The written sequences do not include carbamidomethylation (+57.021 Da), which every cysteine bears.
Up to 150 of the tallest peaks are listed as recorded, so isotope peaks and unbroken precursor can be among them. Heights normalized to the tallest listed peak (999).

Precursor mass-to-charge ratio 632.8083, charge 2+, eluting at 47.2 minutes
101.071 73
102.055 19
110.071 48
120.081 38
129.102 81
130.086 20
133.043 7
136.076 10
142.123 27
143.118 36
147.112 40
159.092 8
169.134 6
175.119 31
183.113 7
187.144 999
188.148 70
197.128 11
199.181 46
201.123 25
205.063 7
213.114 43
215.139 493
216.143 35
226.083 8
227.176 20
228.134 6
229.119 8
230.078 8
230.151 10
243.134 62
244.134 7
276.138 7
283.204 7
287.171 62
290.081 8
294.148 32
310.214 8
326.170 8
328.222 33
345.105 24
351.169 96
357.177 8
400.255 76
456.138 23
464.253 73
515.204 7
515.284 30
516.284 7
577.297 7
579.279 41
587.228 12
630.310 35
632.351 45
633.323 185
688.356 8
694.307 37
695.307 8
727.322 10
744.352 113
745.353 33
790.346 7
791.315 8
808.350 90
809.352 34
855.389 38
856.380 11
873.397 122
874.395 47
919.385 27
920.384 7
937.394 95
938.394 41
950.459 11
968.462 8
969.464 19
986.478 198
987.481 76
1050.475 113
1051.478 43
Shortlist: {"TLLENDDLGM[+15.9949]K": 0.99}
Molecular formula: C52H89N13O21S; Theoretical neutral mass: 1263.6017 Da; Error: +0.3 ppm; Bond coverage: 9 of 10; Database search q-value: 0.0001; Species: Dreissena polymorpha; Measured neutral mass: 1263.602 Da; Stretches of unproven order: T1-L2
Fragment assignments: [(102.06, "imm E"), (129.10, "y1-H2O"), (130.09, "y1-NH3"), (147.11, "y1"), (187.14, "a2"), (188.15, "a2+i"), (197.13, "b2-H2O"), (199.18, "int. LL-CO"), (201.12, "int. DL-CO"), (205.06, "int. GM[+15.9949]"), (215.14, "b2"), (216.14, "b2+i"), (227.18, "int. LL"), (229.12, "int. DL"), (230.08, "int. ND"), (230.15, "y2-CH4SO"), (243.13, "int. LE"), (244.13, "int. LE+i"), (276.14, "y2-H2O"), (287.17, "y3-CH4SO"), (294.15, "y2"), (310.21, "b3-H2O"), (328.22, "b3"), (345.11, "int. NDD"), (351.17, "y3"), (357.18, "int. LEN"), (400.26, "y4-CH4SO"), (464.25, "y4"), (515.28, "y5-CH4SO"), (516.28, "y5-CH4SO+i"), (579.28, "y5"), (630.31, "y6-CH4SO"), (694.31, "y6"), (695.31, "y6+i"), (744.35, "y7-CH4SO"), (745.35, "y7-CH4SO+i"), (790.35, "y7-H2O"), (808.35, "y7"), (809.35, "y7+i"), (873.40, "y8-CH4SO"), (874.40, "y8-CH4SO+i"), (919.39, "y8-H2O"), (920.38, "y8-H2O+i"), (937.39, "y8"), (938.39, "y8+i"), (986.48, "y9-CH4SO"), (987.48, "y9-CH4SO+i"), (1050.48, "y9"), (1051.48, "y9+i")]

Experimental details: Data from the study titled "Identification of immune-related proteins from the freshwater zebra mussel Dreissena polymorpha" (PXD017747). Sample origin: Dreissena polymorpha. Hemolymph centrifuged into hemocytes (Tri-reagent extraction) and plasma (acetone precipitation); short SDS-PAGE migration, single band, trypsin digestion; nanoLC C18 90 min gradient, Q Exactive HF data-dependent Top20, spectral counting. Protease for the digest: trypsin. Spectra from Q Exactive HF.